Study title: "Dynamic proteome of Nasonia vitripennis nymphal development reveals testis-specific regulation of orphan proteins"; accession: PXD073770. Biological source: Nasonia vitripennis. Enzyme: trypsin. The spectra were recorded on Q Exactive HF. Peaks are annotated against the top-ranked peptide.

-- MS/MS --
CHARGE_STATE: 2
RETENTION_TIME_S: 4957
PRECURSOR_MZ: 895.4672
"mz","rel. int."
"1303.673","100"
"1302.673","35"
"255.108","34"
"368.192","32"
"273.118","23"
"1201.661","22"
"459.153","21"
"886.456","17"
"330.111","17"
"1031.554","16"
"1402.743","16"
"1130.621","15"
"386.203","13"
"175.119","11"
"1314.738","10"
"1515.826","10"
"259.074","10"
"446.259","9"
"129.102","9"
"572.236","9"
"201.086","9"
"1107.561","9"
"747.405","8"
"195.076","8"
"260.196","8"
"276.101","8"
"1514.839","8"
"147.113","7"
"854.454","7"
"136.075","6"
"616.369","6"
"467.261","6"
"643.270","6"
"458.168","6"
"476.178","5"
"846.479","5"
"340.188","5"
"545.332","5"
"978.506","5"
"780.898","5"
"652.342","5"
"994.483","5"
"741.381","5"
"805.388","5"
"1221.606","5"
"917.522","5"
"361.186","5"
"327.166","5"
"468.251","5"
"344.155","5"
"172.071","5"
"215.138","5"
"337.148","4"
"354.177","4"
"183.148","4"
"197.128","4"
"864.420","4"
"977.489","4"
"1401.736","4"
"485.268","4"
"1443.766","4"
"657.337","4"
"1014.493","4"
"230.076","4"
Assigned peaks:
* 147.11 = y1+
* 260.20 = y2+
* 446.26 = y4+
* 545.33 = y5+
* 616.37 = y6+
* 747.41 = y7+
* 846.48 = y8+
* 917.52 = y9+
* 1031.55 = y10+
* 1130.62 = y11+
* 1201.66 = y12+
* 1314.74 = y13+
* 1443.77 = y14+
* 1514.84 = y15+
* 276.10 = b2+
* 476.18 = b4+
* 129.10 = y1-H2O+
* 259.07 = b2-NH3+
* 330.11 = b3-NH3+
* 458.17 = b4-H2O+
* 459.15 = b4-NH3+
* 572.24 = b5-NH3+
* 643.27 = b6-NH3+
* 886.46 = precursor-H2O++
Interpretation: QM(+15.99)AEIAVNAVMAVADLK (0.99)
Modified residues: oxidation on M2
Theoretical neutral mass: 1788.9114 Da
Precursor error: +4.7 ppm
Backbone bonds with an ion: 14 of 16
From protein: T-complex protein 1 subunit epsilon (100115898, A0A7M7G6V9)
Residues: 185-201
Order taken from the database: Q1-M2, A14-D15
Likely interfering peptide: NGTIVPVEITC(+57.02)SLLDR (2+, m/z 893.97): b2+ 172.07, y1+ 175.12, b3+ 273.12, b4+ 386.20, b5+ 485.27, y7+ 864.42, y11+ 1302.67, y12+ 1401.74